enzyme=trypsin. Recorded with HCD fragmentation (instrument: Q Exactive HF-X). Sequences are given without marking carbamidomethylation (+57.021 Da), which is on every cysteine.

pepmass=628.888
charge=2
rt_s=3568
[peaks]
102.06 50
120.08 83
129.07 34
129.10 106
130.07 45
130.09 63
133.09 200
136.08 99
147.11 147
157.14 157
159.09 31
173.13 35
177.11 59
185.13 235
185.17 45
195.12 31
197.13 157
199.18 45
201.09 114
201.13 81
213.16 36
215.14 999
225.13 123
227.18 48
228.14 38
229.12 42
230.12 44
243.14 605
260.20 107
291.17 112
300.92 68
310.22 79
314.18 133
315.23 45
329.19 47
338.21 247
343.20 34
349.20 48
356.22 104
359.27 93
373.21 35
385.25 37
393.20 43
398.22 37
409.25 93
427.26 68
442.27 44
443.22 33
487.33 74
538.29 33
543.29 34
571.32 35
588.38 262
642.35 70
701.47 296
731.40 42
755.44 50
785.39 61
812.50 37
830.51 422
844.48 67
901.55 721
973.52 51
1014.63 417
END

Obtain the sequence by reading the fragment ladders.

Given a precursor m/z of 628.888 and a charge of 2+, the neutral mass equals 1255.761 Da.

Here is the y series, read from the C-terminus and starting from water plus a proton (19.018):
y1 147.11: +128.09 = K
y2 260.20: +113.09 = L/I
y3 359.27: +99.07 = V
y4 487.33: +128.06 = Q
y5 588.38: +101.05 = T
y6 701.47: +113.09 = L/I
y7 830.51: +129.04 = E
y8 901.55: +71.04 = A
y9 1014.63: +113.08 = L/I
From the last y ion to the intact peptide (MH+): 242.14 = tentatively E + L/I, or K + N, order unknown

b ladder, starting at 1.007 for a proton, read from the N-terminus:
b2 243.14: +242.13 = tentatively E + L/I, or K + N, order unknown
b3 356.22: +113.08 = L/I
b4 427.26: +71.04 = A

From these steps alone: [gap 242.13]LAELTQVLK. L = Leu or Ile.

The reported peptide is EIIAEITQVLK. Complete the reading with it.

The gap of 242.13 is EI, calculated 242.127.
Calculated mass 1255.739 Da; observed 1255.761 Da.

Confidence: 99%
Peak annotations:
102.06 a1
129.10 y1-H2O
130.09 y1-NH3
147.11 y1
157.14 internal-IA-CO
185.13 internal-IA
185.17 internal-VL-CO
199.18 internal-II-CO
201.09 internal-AE
213.16 internal-VL
215.14 a2
225.13 b2-H2O
227.18 internal-II
228.14 internal-QV
230.12 internal-TQ
243.14 b2
260.20 y2
314.18 internal-IAE
329.19 internal-TQV
338.21 b3-H2O
343.20 internal-ITQ
356.22 b3
359.27 y3
409.25 b4-H2O
427.26 b4
442.27 y8-H2O++
487.33 y4
538.29 b5-H2O
588.38 y5
701.47 y6
812.50 y7-H2O
830.51 y7
901.55 y8
1014.63 y9